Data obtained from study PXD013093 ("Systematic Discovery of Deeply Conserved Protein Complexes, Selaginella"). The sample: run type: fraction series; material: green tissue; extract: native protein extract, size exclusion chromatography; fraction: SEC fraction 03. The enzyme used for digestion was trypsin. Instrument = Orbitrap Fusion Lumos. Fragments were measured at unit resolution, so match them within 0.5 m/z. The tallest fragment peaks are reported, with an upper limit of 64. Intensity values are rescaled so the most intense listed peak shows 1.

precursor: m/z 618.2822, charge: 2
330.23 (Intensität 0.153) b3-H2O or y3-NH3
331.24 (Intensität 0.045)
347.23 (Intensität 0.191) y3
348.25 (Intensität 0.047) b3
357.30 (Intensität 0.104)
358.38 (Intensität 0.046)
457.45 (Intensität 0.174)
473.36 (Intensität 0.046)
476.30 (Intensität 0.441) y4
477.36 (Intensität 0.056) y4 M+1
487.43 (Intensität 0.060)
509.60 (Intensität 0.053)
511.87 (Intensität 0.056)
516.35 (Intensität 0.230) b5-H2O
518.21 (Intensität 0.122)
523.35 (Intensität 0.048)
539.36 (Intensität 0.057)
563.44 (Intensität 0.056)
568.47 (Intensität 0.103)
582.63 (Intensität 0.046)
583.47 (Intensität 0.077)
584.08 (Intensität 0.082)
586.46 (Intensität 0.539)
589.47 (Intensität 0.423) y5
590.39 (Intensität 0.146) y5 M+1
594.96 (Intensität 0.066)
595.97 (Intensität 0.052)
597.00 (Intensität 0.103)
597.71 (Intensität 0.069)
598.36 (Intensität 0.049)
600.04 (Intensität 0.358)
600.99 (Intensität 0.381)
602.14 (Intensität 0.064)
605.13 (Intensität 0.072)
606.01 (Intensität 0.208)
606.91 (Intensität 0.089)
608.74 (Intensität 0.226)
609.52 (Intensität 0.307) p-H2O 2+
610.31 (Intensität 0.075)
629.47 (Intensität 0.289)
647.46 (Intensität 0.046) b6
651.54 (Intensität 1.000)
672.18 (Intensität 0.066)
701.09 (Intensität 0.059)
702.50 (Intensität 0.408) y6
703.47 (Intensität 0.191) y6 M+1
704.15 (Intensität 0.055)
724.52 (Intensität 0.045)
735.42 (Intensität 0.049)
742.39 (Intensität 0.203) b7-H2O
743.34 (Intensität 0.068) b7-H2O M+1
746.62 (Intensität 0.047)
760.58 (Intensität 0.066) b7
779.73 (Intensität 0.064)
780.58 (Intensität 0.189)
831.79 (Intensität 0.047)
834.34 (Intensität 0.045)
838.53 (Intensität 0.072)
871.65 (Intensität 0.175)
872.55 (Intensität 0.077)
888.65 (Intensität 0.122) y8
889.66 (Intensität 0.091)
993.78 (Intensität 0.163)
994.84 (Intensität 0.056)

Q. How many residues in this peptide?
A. 11 residues long.

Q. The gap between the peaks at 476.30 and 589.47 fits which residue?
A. Measured gap 113.17 versus residue mass 113.08: a match to leucine or isoleucine (L/I).

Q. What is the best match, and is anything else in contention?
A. EAM(ox)GELLEGDR
Chance of being right: 99%